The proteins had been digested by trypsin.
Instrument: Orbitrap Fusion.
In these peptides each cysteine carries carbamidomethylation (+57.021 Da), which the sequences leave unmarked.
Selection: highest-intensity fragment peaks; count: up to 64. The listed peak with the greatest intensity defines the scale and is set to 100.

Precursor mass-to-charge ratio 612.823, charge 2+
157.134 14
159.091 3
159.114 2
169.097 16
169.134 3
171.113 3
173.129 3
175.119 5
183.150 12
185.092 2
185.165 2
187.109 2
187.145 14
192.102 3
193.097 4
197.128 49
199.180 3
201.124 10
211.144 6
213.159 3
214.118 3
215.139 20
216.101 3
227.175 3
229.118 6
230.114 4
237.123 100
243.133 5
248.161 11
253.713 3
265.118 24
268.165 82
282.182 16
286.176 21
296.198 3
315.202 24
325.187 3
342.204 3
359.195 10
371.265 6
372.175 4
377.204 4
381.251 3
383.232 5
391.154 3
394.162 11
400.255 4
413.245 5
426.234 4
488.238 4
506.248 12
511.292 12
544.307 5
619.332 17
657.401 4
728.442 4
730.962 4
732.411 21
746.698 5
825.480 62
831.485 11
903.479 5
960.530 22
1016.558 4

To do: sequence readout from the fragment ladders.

The precursor's neutral mass is 1223.631 Da, given m/z 612.823 and charge 2+.

Take water plus a proton (19.018) as the start and read the y series from the C-terminus:
y2 248.161: +229.143 = tentatively K + T, order unknown
y3 377.204: +129.043 = E
y4 506.248: +129.044 = E
y5 619.332: +113.084 = L/I
y6 732.411: +113.079 = L/I
y7 831.485: +99.074 = V
y8 960.530: +129.045 = E
From the last y ion up to MH+: 264.11 = tentatively T + Y, order unknown

b ladder, starting at 1.007 for a proton, read from the N-terminus:
b2 265.118: +264.111 = tentatively T + Y, order unknown
b3 394.162: +129.044 = E

Reading, N- to C-terminus: [264.111 Da]EVLLEE[229.143 Da] (unresolved stretches are given as masses). L is written for L/I.

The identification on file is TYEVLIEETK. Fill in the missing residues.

264.111: TY, 264.111 by calculation
229.143: TK, 229.143 by calculation
Its calculated mass is 1223.629 Da, and the precursor gives 1223.631.

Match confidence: very high
Fragment annotation:
- 237.12: a2
- 248.16: y2
- 265.12: b2
- 342.20: int EVL
- 359.20: y3-H2O
- 372.18: int IEE
- 377.20: y3
- 394.16: b3
- 488.24: y4-H2O
- 506.25: y4
- 619.33: y5
- 732.41: y6
- 831.49: y7
- 960.53: y8